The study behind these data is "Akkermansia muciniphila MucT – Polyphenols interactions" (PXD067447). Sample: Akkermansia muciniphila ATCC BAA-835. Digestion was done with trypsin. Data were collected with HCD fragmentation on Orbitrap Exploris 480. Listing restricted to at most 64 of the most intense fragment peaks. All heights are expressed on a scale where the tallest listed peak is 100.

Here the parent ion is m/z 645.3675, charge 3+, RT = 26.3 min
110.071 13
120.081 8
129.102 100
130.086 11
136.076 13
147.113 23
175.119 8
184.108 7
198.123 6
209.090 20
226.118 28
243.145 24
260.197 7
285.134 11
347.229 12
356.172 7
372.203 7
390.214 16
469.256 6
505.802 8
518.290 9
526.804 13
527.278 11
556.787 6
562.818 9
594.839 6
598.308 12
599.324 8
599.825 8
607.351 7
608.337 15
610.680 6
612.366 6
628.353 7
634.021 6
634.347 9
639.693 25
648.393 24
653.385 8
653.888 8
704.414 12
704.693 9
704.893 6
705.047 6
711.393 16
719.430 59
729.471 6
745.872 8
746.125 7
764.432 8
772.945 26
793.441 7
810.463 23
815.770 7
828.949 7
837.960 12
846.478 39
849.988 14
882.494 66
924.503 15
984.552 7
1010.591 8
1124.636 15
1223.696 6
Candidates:
1. NKFHALVNKYASTLSIK [0.99]
Formula: C89H144N24O24
Monoisotopic mass: 1933.0785 Da
Precursor mass error: +1.1 ppm
Explained intensity: 81%
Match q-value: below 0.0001
Protein match: Tetratricopeptide repeat protein (Amuc_0543, B2UP11)
Position in protein: 97-113
Precursor neutral mass: 1933.081 Da
Assigned peaks:
110.071 13 imm H
120.081 8 imm F
129.102 100 y1-H2O+
130.086 11 y1-NH3+
136.076 13 imm Y
147.113 23 y1+
175.119 8 ?
184.108 7 ?
198.123 6 ?
209.090 20 ?
226.118 28 b2-NH3+
243.145 24 b2+
260.197 7 y2+
285.134 11 internal FH
347.229 12 y3+
356.172 7 internal FHA
372.203 7 b3-H2O+
390.214 16 b3+
469.256 6 internal FHAL
505.802 8 y9++
518.290 9 b9-NH3++
526.804 13 b9++
527.278 11 b4+
556.787 6 ?
562.818 9 y10++
594.839 6 ?
598.308 12 b5+
599.324 8 b10-H2O++
599.825 8 b10-NH3++
607.351 7 y16+++
608.337 15 b10++
610.680 6 ?
612.366 6 ?
628.353 7 ?
634.021 6 ?
634.347 9 ?
639.693 25 p-NH3+++
648.393 24 y6+
653.385 8 ?
653.888 8 ?
704.414 12 y13++
704.693 9 ?
704.893 6 ?
705.047 6 ?
711.393 16 b6+
719.430 59 y7+
729.471 6 ?
745.872 8 ?
746.125 7 ?
764.432 8 y14-NH3++
772.945 26 y14++
793.441 7 b7-NH3+
810.463 23 b7+
815.770 7 ?
828.949 7 b15-H2O++
837.960 12 b15++
846.478 39 y15++
849.988 14 ?
882.494 66 y8+
924.503 15 b8+
984.552 7 ?
1010.591 8 y9+
1124.636 15 y10+
1223.696 6 y11+